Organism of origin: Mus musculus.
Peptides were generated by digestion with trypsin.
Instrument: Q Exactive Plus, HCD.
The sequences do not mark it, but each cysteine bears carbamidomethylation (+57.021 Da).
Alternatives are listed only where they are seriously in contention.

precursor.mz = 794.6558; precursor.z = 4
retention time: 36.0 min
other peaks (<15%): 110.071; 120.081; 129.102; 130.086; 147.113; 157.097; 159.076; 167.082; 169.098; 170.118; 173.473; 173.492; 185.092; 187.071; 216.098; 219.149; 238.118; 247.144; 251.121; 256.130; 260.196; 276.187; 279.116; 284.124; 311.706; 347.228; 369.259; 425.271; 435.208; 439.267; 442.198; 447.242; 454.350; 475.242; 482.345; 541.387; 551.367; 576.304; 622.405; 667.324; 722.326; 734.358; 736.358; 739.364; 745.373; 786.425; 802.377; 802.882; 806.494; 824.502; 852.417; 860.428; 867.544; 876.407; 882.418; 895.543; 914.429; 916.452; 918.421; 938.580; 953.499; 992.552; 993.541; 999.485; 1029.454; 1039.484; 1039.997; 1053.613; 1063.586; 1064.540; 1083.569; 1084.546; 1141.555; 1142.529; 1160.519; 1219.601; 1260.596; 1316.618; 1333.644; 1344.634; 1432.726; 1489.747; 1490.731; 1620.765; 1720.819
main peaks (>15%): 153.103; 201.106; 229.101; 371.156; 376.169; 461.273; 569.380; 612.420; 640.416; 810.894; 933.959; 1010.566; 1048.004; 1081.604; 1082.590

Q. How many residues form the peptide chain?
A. Length: 28 residues.

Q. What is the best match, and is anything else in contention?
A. RVIISAPSADAPMFVMGVNHEK(+86.04)YDNSLK (strong)

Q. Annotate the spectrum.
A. b6 at 640.42, b10 at 1010.57, internal-PSAD at 371.16, a6 at 612.42, internal-PM at 229.10, b11 at 1081.60, internal-PM-CO at 201.11, internal-PMF at 376.17, y13^2+ at 810.89, y17^2+ at 1048.00, y15^2+ at 933.96, y4 at 461.27, b5 at 569.38, y12^2+ at 745.37, b4 at 482.35, b5-H2O at 551.37, b2-NH3^2+ at 120.08, y10 at 1333.64, y1 at 147.11, internal-PMFV at 475.24, y14^2+ at 860.43, b8 at 824.50, internal-PSADA at 442.20, internal-PS at 185.09, y12 at 1489.75, y7 at 953.50, b8-H2O at 806.49, y5 at 576.30, internal-PS-H2O at 167.08, y6 at 739.36, y16^2+ at 999.49, internal-FV-CO at 219.15, y3 at 347.23, y1-H2O at 129.10, y9 at 1219.60, y13-NH3^2+ isotope at 802.88, b10-NH3 at 993.54, internal-FV at 247.14, y13 at 1620.77, b3 at 369.26, y1-NH3 at 130.09, internal-GV at 157.10, b9 at 895.54, y2 at 260.20, b10-H2O at 992.55, internal-SAP-H2O at 238.12, a11 at 1053.61, y13-NH3^2+ at 802.38, b6-H2O at 622.41, internal-SAP at 256.13, internal-MF at 279.12, y10^2+ at 667.32, a4 at 454.35, b9-H2O^2+ at 439.27, internal-AD at 187.07, b5-H2O^2+ at 276.19, imm H at 110.07, b6-H2O^2+ at 311.71, internal-DAP at 284.12, internal-MF-CO at 251.12, y8-H2O at 1064.54, a9 at 867.54, internal-FVMG at 435.21, y17-NH3^2+ at 1039.48, y6-NH3 at 722.33, internal-SA at 159.08, internal-AP at 169.10, y12-H2O^2+ at 736.36, y11 at 1432.73, a5 at 541.39, y10-NH3 at 1316.62, b11-H2O at 1063.59

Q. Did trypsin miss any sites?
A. Total missed: 1 (after R1).